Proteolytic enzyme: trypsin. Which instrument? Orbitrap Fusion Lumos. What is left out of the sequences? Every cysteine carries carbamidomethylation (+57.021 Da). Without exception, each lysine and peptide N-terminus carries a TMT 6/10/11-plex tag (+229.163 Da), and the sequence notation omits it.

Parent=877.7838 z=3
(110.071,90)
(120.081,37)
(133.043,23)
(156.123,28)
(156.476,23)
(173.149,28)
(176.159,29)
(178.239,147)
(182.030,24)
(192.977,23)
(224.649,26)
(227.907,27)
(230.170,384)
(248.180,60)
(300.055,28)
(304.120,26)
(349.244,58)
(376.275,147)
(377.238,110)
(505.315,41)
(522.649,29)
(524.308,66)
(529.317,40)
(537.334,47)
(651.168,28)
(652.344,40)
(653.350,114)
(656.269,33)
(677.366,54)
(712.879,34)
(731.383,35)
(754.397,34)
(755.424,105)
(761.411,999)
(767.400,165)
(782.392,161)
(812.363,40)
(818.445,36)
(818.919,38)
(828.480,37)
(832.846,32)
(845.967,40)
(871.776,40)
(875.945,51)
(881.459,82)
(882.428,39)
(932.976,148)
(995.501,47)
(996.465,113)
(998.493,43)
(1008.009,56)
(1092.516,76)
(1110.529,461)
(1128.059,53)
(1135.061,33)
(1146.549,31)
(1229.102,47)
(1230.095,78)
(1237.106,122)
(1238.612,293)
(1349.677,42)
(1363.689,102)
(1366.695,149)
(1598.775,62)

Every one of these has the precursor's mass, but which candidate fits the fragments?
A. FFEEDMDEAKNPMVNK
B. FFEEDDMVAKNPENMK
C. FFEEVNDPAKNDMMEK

Option C. A count of matched b and y ions gives 6 for A, 6 for B and 21 for C.

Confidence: 99%
Annotated peaks: 376.275 (y1), 505.315 (y2), 767.400 (y4), 882.428 (y5), 996.465 (y6), 677.366 (y7++), 712.879 (y8++), 761.411 (y9++), 818.919 (y10++), 875.945 (y11++), 1128.059 (y15++), 377.238 (b1), 524.308 (b2), 653.350 (b3), 782.392 (b4), 881.459 (b5), 995.501 (b6), 1110.529 (b7), 818.445 (b10++), 932.976 (b12++), 998.493 (b13++), 1092.516 (b7-H2O), 349.244 (a1), 754.397 (a4), 871.776 (precursor-H2O+++), 755.424 (internal PAKND), 120.081 (imm F), 230.170 (intact tag)